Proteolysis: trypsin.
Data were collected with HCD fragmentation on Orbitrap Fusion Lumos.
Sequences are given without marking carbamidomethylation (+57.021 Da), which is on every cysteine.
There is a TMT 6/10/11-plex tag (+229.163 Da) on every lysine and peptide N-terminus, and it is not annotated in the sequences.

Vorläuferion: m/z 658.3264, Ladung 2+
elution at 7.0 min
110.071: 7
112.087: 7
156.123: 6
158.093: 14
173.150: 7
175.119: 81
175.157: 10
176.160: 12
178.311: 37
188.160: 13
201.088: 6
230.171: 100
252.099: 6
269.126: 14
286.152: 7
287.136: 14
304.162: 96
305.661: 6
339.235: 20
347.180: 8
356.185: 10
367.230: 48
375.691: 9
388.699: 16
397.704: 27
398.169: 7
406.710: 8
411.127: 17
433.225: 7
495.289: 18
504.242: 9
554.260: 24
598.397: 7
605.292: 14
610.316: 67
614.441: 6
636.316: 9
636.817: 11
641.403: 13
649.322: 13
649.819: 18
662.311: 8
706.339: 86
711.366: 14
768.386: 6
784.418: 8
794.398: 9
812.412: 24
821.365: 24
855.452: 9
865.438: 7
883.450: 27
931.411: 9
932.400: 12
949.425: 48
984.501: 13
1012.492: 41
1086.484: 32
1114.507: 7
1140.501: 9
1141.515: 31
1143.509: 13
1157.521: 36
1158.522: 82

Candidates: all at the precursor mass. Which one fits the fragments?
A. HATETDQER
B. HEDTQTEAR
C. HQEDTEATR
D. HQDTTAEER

The answer is HQDTTAEER, option D. The matched b and y ions number 6 for A, 4 for B, 6 for C and 16 for D.

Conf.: confident, 99%
Annotation: cleaved tag at 230.17 | y2 at 304.16 | y6 at 706.34 | y1 at 175.12 | b3 at 610.32 | b1 at 367.23 | y8 at 949.43 | b7 at 1012.49 | b5-H2O++ at 397.70 | b6 at 883.45 | y7 at 821.37 | b5 at 812.41 | a1 at 339.24 | b2 at 495.29 | precursor-NH3++ at 649.82 | b4 at 711.37 | y2-NH3 at 287.14 | y1-NH3 at 158.09 | y5 at 605.29 | precursor-H2O++ at 649.32 | a7 at 984.50 | y8-NH3 at 932.40 | b4++ at 356.19 | a6 at 855.45 | y4 at 504.24 | b5-H2O at 794.40 | y8-H2O at 931.41 | b4-H2O++ at 347.18 | b5++ at 406.71 | a5 at 784.42 | immonium R-NH3 at 112.09 | immonium H at 110.07 | b6-H2O at 865.44 | y2-H2O at 286.15 | b6-H2O++ at 433.23 | int. AE at 201.09